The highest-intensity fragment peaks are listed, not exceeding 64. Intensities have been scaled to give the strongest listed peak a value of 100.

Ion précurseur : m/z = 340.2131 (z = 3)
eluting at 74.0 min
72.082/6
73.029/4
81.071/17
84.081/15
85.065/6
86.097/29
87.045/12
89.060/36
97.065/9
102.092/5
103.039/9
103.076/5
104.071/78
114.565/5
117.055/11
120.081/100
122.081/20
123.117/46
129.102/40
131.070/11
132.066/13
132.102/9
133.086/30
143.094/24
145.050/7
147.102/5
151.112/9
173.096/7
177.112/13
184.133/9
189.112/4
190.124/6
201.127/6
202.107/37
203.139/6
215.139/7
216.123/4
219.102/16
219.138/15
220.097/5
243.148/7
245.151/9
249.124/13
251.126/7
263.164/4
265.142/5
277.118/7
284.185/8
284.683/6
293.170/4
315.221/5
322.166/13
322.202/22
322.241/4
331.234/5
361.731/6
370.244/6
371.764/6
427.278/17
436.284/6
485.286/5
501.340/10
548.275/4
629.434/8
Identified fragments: 132.102 y1 | 203.139 y2 | 331.234 y3 | 501.340 y5 | 629.434 y6 | 315.221 y6 2+ | 371.764 y7 2+ | 436.284 y8 2+ | 277.118 b2 | 427.278 y8-H2O 2+ | 249.124 a2 | 370.244 int GLKA | 84.081 imm. K-NH3 | 86.097 imm. L/I | 120.081 imm. F
Putative peptide: FELKGLKAL (prob. 90%)
PTMs: none; Chemical formula: C49H83N11O12; Bonds covered: 7 of 8; From protein: Lysine-specific demethylase 2B (KDM2B, Q8NHM5); Position in protein: 512-520; Species: Homo sapiens; Precursor neutral mass: 1017.617 Da; Stretches of unproven order: G5-L6

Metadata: In terms of species, the sample is from Homo sapiens. Sample conditions: strain: HMy2.C1R transfected with HLA-B*40:02; material: B lymphoblastoid cells; extract: HLA class I-bound peptides (W6/32 immunoaffinity, acid elution). Which protease was used? None; the peptides were measured undigested. Instrument: Q Exactive (fragmentation by HCD).